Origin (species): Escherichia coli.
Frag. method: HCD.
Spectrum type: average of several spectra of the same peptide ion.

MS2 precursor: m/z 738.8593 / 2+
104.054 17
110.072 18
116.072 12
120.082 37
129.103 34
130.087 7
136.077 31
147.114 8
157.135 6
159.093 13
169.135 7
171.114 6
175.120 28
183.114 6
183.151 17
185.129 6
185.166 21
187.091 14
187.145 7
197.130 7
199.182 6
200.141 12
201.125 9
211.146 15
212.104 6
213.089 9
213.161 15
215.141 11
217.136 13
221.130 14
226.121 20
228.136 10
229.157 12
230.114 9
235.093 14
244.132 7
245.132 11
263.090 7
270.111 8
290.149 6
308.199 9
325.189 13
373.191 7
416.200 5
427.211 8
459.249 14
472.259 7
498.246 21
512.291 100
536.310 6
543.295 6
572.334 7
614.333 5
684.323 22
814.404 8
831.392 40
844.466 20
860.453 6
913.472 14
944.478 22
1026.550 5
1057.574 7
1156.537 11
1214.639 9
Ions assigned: 104.054 [Imm-M] | 120.082 [Imm-F] | 129.103 [y(1)-H2O] | 130.087 [y(1)-NH3] | 136.077 [Imm-Y] | 147.114 [y(1)] | 235.093 [a(2)] | 263.090 [b(2)] | 536.310 [y(4)] | 814.404 [y(6)] | 913.472 [y(7)] | 1026.550 [y(8)] | 1214.639 [y(10)]
Proposed peptides: {"MMSTIVYDFIEK": 0.99}
Modified residues: none
Molecular formula: C67H105N13O20S2
Calculated mass: 1475.7040 Da
Intensity explained: 22%
Cleavages seen: 6 of 11
Order not shown by the fragments: S3-T4, Y7-D8, F9-E11